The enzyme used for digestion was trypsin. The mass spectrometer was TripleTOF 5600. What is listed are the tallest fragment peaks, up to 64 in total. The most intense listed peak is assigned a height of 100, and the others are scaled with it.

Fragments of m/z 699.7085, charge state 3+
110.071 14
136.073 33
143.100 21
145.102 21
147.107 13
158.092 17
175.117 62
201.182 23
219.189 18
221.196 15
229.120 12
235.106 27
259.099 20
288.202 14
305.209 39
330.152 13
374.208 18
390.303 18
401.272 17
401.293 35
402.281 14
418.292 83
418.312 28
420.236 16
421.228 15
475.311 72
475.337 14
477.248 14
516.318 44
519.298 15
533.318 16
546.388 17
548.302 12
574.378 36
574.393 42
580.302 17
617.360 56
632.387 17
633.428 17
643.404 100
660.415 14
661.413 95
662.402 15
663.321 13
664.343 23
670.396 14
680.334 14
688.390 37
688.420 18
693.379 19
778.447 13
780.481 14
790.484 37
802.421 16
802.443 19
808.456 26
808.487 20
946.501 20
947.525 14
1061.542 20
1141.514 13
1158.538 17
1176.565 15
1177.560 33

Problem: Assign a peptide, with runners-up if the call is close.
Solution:
1) [iTRAQ8plex]-IGVSFIDDGSNATDLLR, 0.99

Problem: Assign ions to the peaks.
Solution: b4-H2O 643.404, b4 661.413, b1 418.292, b2 475.311, y1 175.117, y5 617.360, y4 516.318, b3 574.393, b5-H2O 790.484, y6 688.390, y3 401.293, internal SF 235.106, b5 808.487, y9 946.501, y10 1061.542, y7 802.443, a1 390.303, y1-NH3 158.092, a3 546.388, y11-H2O 1158.538, a4 633.428, y11 1176.565, y6-H2O 670.396, y2 288.202, internal ID 229.120

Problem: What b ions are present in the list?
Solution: b1, b2, b3, b4 and b5.

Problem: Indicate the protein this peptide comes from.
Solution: RRM domain-containing protein (RBM45, A0ABI7ZM93), residues 317 to 333.

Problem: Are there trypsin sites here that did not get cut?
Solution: Zero missed sites.